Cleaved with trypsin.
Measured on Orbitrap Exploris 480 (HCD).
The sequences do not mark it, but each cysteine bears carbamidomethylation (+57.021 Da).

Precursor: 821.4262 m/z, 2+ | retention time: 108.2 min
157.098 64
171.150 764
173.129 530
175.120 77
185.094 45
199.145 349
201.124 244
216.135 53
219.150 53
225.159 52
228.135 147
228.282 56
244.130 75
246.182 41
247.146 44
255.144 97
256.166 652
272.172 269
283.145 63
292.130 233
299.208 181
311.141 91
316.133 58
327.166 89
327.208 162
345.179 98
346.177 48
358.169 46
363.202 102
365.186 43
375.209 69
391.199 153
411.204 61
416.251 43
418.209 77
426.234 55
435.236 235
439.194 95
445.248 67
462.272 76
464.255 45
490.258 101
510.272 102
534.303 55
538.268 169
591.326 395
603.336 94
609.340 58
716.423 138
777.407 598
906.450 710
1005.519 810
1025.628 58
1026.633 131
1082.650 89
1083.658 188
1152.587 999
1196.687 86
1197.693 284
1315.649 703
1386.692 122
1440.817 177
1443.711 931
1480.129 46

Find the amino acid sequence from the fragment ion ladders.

The precursor sits at m/z 821.4262 with charge 2+, so the neutral mass is 1640.838 Da.

In the y series, reading runs from the C-terminus and begins at water plus a proton (19.018):
y1 175.120: +156.102 = R
y2 272.172: +97.052 = P
y3 435.236: +163.064 = Y
y4 534.303: +99.067 = V
y5 591.326: +57.023 = G
y6 777.407: +186.081 = W
y7 906.450: +129.043 = E
y8 1005.519: +99.069 = V
y9 1152.587: +147.068 = F
y10 1315.649: +163.062 = Y
y11 1386.692: +71.043 = A
y12 1443.711: +57.019 = G
Last y ion to whole peptide (MH+): 198.13 = maybe V + V

In the b series, reading runs from the N-terminus and begins at a proton (1.007):
b2 199.145: +198.138 = maybe V + V
b3 256.166: +57.021 = G

What the steps support is (198.138 Da)GAYFVEWGVYPR; they leave the rest open.

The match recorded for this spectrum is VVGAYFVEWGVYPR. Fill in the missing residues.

198.138 Da is VV, whose residues add up to 198.137.
Calculated mass 1640.835 Da; observed 1640.838 Da.

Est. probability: 0.99
What each peak is: {"y1+": 175.120, "y2+": 272.172, "y3+": 435.236, "y4+": 534.303, "y5+": 591.326, "y6+": 777.407, "y7+": 906.450, "y8+": 1005.519, "y9+": 1152.587, "y10+": 1315.649, "y11+": 1386.692, "y12+": 1443.711, "b2+": 199.145, "b3+": 256.166, "y2-NH3+": 255.144, "y3-NH3+": 418.209, "a2+": 171.150, "int(VG)": 157.098, "int(FV-CO)": 219.150, "int(VGA)": 228.135, "int(FV)": 247.146, "int(YF-CO)": 283.145, "int(GAY)": 292.130, "int(YF)": 311.141, "int(EW)": 316.133, "int(VGAY)": 391.199}
Probable second peptide in the scan: TVSGVNGPLVILDEVK, charge 2, m/z 820.47; its peaks: b2+ 201.124, y2+ 246.182, b4+ 345.179, y5+ 603.336, y6+ 716.423, y9+ 1025.628, y10+ 1082.650, y11+ 1196.687